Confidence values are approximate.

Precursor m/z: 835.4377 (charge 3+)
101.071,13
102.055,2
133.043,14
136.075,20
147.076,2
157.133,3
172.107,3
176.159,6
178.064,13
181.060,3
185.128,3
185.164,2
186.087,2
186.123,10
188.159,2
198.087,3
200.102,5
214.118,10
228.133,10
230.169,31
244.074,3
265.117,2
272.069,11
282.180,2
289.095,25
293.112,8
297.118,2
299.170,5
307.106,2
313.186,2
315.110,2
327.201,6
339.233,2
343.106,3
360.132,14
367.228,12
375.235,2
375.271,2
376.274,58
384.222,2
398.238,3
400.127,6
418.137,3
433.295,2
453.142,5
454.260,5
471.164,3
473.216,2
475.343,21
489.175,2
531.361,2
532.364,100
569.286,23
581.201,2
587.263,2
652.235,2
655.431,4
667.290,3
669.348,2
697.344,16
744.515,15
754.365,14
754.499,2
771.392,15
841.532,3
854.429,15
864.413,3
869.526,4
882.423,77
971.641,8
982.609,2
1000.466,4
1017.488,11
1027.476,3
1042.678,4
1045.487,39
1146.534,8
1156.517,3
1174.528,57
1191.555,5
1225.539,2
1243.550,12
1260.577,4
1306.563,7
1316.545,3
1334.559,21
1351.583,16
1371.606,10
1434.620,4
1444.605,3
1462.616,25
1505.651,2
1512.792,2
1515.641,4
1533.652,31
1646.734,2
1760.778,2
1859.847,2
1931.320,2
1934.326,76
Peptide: (tmt)-HSDQGQYEC(cam)QAINVIGVK(tmt)
Confidence: 99%
Lower-ranked matches: none found
Molecular formula: C102[13C]8H176N28[15N]2O34S
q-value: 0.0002
Organism: Nematostella vectensis
Precursor neutral mass: 2503.291 Da
Order taken from the database: none
What each peak is:
101.071,immonium Q
102.055,immonium E
133.043,immonium C(cam)
136.075,immonium Y
157.133,int. AI-28
172.107,int. QA-28
185.128,int. AI
186.087,int. QG
186.123,int. NV-28
200.102,int. QA
214.118,int. NV
228.133,int. IN
230.169,intact tag
265.117,int. YE-28
289.095,int. C(cam)Q
293.112,int. YE
299.170,int. AIN
313.186,int. QAI
327.201,int. INV
339.233,a1
360.132,int. C(cam)QA
367.228,b1
376.274,y1
384.222,int. NVIG
398.238,int. AINV
400.127,int. EC(cam)Q-18
418.137,int. EC(cam)Q
453.142,int. YEC(cam)
454.260,b2
473.216,int. C(cam)QAI
475.343,y2
489.175,int. EC(cam)QA
532.364,y3
569.286,b3
581.201,int. QYEC(cam)
669.348,a4
697.344,b4
744.515,y5
754.365,b5
841.532,y6-17
854.429,a6
864.413,b6-18
882.423,b6
971.641,y7
1017.488,a7
1027.476,b7-18
1042.678,y8
1045.487,b7
1146.534,a8
1156.517,b8-18
1174.528,b8
1306.563,a9
1316.545,b9-18
1334.559,b9
1434.620,a10
1444.605,b10-18
1462.616,b10
1505.651,a11
1515.641,b11-18
1533.652,b11
1646.734,b12
1760.778,b13
1859.847,b14

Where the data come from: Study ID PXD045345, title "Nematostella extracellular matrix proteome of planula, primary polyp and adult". Sample organism: Nematostella vectensis. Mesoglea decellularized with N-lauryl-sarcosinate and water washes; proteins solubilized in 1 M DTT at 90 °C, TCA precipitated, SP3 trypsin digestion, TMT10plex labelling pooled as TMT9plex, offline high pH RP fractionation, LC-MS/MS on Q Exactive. Experimental condition: material: decellularized mesoglea (extracellular matrix). Digestion protease: trypsin. The instrument used was Q Exactive.